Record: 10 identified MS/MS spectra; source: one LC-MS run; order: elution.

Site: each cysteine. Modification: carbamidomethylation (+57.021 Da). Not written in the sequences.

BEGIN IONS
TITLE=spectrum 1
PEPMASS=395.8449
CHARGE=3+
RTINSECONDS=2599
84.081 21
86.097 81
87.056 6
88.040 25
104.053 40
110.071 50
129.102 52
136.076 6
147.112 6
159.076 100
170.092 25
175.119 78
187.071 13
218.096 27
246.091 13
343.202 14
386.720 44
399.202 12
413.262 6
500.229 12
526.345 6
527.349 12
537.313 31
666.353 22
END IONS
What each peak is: immonium K-NH3 at 84.081 | a1 at 88.040 | immonium M at 104.053 | y1-H2O at 129.102 | immonium Y at 136.076 | y1 at 147.112 | a2 at 159.076 | b2 at 187.071 | y6²⁺ at 399.202 | y8²⁺ at 500.229 | y4 at 537.313 | y5 at 666.353
Plausible peptides: {"DASDMEYARK": "99%"}
Formula: C48H76N14O19S
Theoretical neutral mass: 1184.5132 Da
Mass error: -0.3 ppm
Share of listed intensity explained: 49%
Bonds covered: 5 of 9
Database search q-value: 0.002
From protein: Pyruvate kinase (pykA, Q88N54)

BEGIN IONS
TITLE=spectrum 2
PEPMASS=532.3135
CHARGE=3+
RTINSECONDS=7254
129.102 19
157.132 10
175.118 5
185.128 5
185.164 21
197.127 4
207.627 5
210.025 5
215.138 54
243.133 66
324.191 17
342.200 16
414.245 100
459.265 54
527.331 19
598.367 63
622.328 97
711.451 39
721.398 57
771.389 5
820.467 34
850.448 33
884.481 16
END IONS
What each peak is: a2 at 157.132 | y1 at 175.118 | b2 at 185.128 | y4²⁺ at 207.627 | y4 at 414.245 | y5 at 527.331 | y6 at 598.367 | y7 at 711.451 | b8 at 771.389 | b9 at 884.481
Plausible peptides: {"AIKEGNTGILALPAAR": "90%"}
Formula: C70H123N21O21
Theoretical neutral mass: 1593.9202 Da
Mass error: -1.0 ppm
Share of listed intensity explained: 36%
Bonds covered: 7 of 15
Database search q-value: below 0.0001
From protein: Bifunctional protein GlmU (glmU, Q88BX6)
Probable second peptide in the scan: ELVVYGGIGR/2 at m/z 531.80, with b2 at 243.133 | b3 at 342.200 | y5 at 459.265 | y6 at 622.328 | y7 at 721.398 | y8 at 820.467

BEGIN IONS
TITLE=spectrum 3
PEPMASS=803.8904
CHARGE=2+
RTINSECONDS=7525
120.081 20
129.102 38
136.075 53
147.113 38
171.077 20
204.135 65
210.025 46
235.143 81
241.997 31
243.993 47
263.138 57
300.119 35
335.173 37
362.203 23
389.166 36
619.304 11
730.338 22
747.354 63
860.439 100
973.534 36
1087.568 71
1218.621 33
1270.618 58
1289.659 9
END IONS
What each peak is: y1-H2O at 129.102 | y1 at 147.113 | b2-H2O at 171.077 | b3-H2O at 300.119 | y3 at 362.203 | b4 at 389.166 | y5 at 619.304 | y6-NH3 at 730.338 | y6 at 747.354 | y7 at 860.439 | y8 at 973.534 | y9 at 1087.568 | y10 at 1218.621 | y11 at 1289.659
Plausible peptides: {"STEAMNLLQQESQK": "99%"}
Formula: C65H111N19O26S
Theoretical neutral mass: 1605.7668 Da
Mass error: -0.4 ppm
Share of listed intensity explained: 52%
Bonds covered: 9 of 13
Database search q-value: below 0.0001
From protein: Methyl-accepting chemotaxis protein McpS (mcpS, Q88E10)

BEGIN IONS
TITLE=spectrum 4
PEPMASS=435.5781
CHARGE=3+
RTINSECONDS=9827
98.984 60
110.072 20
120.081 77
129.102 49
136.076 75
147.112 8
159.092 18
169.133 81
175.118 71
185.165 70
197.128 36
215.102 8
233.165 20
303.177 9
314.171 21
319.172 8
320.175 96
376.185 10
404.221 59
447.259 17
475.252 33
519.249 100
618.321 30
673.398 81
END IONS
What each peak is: immonium F at 120.081 | y1 at 175.118 | a2 at 233.165 | y3 at 303.177 | internal DVV at 314.171 | b3 at 376.185 | y4 at 404.221 | a4 at 447.259 | b4 at 475.252 | y5 at 519.249 | y6 at 618.321
Plausible peptides: {"FIDVVIVDTAGR": "99%"}
Formula: C59H97N15O18
Theoretical neutral mass: 1303.7136 Da
Mass error: -0.9 ppm
Share of listed intensity explained: 42%
Bonds covered: 7 of 11
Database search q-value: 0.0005
From protein: Signal recognition particle protein (ffh, Q88MV7)

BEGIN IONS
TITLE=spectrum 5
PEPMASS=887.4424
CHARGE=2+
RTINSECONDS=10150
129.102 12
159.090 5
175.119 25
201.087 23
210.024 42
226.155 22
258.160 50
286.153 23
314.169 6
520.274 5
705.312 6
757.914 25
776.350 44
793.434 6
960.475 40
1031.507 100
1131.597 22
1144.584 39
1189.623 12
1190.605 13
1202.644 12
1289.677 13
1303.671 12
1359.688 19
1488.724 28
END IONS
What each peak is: immonium W at 159.090 | y1 at 175.119 | a2 at 258.160 | b2 at 286.153 | y6 at 705.312 | y7 at 776.350 | y9 at 960.475 | y10 at 1031.507 | y11 at 1144.584 | y13 at 1359.688 | y14 at 1488.724
Plausible peptides: {"WVESQIAALASEQADR": "99%"}
Formula: C76H120N22O27
Theoretical neutral mass: 1772.8693 Da
Mass error: +0.5 ppm
Share of listed intensity explained: 63%
Bonds covered: 8 of 15
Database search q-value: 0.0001
From protein: OmpA family protein (PP_4198, Q88FA0)

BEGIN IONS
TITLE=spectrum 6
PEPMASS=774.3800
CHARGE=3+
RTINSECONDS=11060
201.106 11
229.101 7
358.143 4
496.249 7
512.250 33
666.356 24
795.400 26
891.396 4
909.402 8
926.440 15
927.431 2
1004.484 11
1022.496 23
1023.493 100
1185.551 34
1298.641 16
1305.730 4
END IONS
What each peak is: internal PM-CO at 201.106 | internal PM at 229.101 | internal PME at 358.143 | y4 at 496.249 | y9²⁺ at 512.250 | y6 at 666.356 | y7 at 795.400 | b9-H2O at 891.396 | b9 at 909.402 | y8 at 926.440 | b10-H2O at 1004.484 | b10 at 1022.496 | y9 at 1023.493 | b11 at 1185.551 | b12 at 1298.641
Plausible peptides: {"IAGQDHEASLYLPMEGLASYR": "90%"}
Formula: C102H157N27O33S
Theoretical neutral mass: 2320.1158 Da
Mass error: +1.0 ppm
Share of listed intensity explained: 98%
Bonds covered: 8 of 20
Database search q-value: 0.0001
From protein: Aminotransferase (amaC, Q88GX7)

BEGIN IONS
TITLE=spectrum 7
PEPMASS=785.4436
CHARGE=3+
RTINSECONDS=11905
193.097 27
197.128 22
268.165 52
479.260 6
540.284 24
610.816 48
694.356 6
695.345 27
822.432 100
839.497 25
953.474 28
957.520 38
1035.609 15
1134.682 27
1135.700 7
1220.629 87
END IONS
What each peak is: internal PV at 197.128 | internal PGI at 268.165 | y11²⁺ at 610.816 | y7 at 822.432 | b8 at 839.497 | y8 at 953.474 | y18²⁺ at 957.520 | b10 at 1035.609 | b11 at 1134.682 | y11 at 1220.629
Plausible peptides: {"AQKLGVEIPVVPGIMPITNYSK": "90%"}
Formula: C108H180N26O30S
Theoretical neutral mass: 2353.3079 Da
Mass error: +0.4 ppm
Share of listed intensity explained: 82%
Bonds covered: 6 of 21
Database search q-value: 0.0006
From protein: Methylenetetrahydrofolate reductase (metF, Q88D51)

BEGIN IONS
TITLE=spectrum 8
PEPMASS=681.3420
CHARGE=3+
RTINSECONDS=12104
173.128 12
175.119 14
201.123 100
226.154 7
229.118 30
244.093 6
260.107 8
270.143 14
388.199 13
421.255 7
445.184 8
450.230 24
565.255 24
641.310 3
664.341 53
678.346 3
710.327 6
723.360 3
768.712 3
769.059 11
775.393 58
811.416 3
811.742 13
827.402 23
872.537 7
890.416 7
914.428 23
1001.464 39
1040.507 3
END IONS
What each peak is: y1 at 175.119 | internal GAD at 244.093 | b2 at 260.107 | y3 at 421.255 | b4 at 445.184 | b6 at 641.310 | y6 at 664.341 | b7-H2O at 710.327 | y7 at 827.402 | y8 at 914.428 | y9 at 1001.464
Plausible peptides: {"MQANPVSISLSSYGADFVR": "90%"}
Formula: C89H140N24O29S
Theoretical neutral mass: 2040.9939 Da
Mass error: +5.0 ppm
Share of listed intensity explained: 36%
Bonds covered: 9 of 18
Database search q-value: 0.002
From protein: Epimerase (kguE, Q88HH8)

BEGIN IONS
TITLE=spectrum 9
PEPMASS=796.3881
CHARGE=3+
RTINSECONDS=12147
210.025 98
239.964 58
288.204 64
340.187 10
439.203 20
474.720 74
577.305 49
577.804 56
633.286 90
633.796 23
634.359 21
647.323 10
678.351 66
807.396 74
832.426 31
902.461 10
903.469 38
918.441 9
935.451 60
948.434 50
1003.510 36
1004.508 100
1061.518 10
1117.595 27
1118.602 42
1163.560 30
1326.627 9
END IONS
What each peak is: y2 at 288.204 | b8²⁺ at 439.203 | b9²⁺ at 474.720 | y6 at 678.351 | y7 at 807.396 | y8-NH3 at 918.441 | y8 at 935.451 | b9 at 948.434 | b10 at 1061.518 | y10 at 1163.560 | y11 at 1326.627
Plausible peptides: {"MHHALSEAALYDIQEGFADLR": "90%"}
Formula: C105H159N29O33S
Theoretical neutral mass: 2386.1376 Da
Mass error: +2.0 ppm
Share of listed intensity explained: 40%
Bonds covered: 8 of 20
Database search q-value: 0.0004
From protein: AMP nucleosidase (PP_1631, Q88ME2)

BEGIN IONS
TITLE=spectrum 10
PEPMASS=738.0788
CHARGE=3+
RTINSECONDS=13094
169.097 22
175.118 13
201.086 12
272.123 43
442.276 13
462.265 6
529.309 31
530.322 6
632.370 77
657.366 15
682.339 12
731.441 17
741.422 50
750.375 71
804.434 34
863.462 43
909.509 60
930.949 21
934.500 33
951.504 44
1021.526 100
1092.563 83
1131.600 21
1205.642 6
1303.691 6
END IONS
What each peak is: y1 at 175.118 | b4 at 442.276 | y5 at 529.309 | y6 at 657.366 | b7 at 741.422 | y7 at 804.434 | b9 at 909.509 | b18²⁺ at 934.500 | y8 at 951.504 | y12 at 1303.691
Plausible peptides: {"LRATLADPAPALAFFQSPLGR": "90%"}
Formula: C102H162N28O27
Theoretical neutral mass: 2211.2164 Da
Mass error: -0.8 ppm
Share of listed intensity explained: 36%
Bonds covered: 9 of 20
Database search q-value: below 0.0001
From protein: DUF2059 domain-containing protein (PP_5160, Q88CM0)

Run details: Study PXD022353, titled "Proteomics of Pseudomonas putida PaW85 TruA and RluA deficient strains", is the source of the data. Species sampled: Pseudomonas putida KT2440. Recorded for this sample: strain: PaW85 (KT2440 isogenic); material: whole cells; genotype: rluA deletion; medium: M9 glucose + casamino acids; time: mid-log phase. The protease here was trypsin. MS used: LTQ Orbitrap XL.